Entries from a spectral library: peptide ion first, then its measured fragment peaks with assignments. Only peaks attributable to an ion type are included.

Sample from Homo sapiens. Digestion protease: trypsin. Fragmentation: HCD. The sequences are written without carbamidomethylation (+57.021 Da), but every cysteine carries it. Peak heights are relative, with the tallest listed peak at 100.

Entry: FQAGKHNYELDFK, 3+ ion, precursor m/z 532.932
- 101.071 5 [immonium Q]
- 110.072 16 [immonium H]
- 120.081 100 [immonium F]
- 129.102 24 [y_1-H2O]
- 130.086 8 [y_1-NH3]
- 136.076 9 [immonium Y]
- 147.113 12 [y_1]
- 186.124 5 [GK internal]
- 259.108 7 [b_2-NH3]
- 276.134 13 [b_2]
- 294.181 32 [y_2]
- 651.333 4 [y_5]
- 661.330 19 [y_11 2+]
- 928.432 6 [y_7]
- 1065.499 6 [y_8]
How sure: 0.99